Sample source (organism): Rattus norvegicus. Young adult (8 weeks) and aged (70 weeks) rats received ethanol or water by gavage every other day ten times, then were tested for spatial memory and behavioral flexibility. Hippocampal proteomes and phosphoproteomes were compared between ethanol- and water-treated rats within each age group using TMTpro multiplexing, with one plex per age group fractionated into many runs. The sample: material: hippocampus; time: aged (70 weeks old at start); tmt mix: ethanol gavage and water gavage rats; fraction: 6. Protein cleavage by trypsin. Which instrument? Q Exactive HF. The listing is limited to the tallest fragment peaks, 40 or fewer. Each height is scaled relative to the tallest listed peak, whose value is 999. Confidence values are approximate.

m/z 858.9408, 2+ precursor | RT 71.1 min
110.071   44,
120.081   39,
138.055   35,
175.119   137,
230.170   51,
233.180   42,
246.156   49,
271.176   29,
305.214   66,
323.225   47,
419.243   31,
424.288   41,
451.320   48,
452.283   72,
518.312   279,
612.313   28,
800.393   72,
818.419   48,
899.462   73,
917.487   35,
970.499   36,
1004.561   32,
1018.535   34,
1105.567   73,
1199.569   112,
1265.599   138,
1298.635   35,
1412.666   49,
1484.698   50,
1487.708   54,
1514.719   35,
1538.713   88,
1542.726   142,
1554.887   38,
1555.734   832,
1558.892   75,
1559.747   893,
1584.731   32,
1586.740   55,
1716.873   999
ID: [+304.2071]-FC[+57.0215]STVANDVMLR
Certainty: near certain, 99%
Precursor error: +0.6 ppm
Taxon: Rattus norvegicus
Peaks accounted for: imm(F) = 120.08 | y1 = 175.12 | y2-NH3 = 271.18 | tag ion = 305.21 | y3 = 419.24 | a1 = 424.29 | b1 = 452.28 | y4 = 518.31 | b2 = 612.31 | b4 = 800.39 | y7 = 818.42 | b5 = 899.46 | y8 = 917.49 | b6 = 970.50 | y9 = 1018.54 | y10 = 1105.57 | b8 = 1199.57 | y11 = 1265.60 | b9 = 1298.64 | p = 1716.87